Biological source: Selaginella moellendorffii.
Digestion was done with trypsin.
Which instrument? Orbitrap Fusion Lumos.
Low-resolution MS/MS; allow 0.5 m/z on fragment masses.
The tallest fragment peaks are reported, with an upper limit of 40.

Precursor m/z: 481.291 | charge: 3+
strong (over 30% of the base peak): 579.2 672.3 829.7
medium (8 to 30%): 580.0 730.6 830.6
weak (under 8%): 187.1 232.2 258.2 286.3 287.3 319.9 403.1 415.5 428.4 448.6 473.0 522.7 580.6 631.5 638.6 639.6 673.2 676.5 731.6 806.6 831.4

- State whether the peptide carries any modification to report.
  No modifications to list.

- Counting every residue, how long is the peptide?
  12 residues in total.

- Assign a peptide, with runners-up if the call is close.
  {"VWINYKPLPLAK": "99%"}

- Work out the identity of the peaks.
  [(638.6, "y6"), (522.7, "y9^2"), (579.2, "y10^2"), (672.3, "y11^2"), (286.3, "b2"), (258.2, "a2")]

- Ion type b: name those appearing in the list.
  b2.

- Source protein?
  Tyrosinase copper-binding domain-containing protein (SELMODRAFT_178277, D8SB51), residues 435 to 446; it is shared, with other genes numbering 3.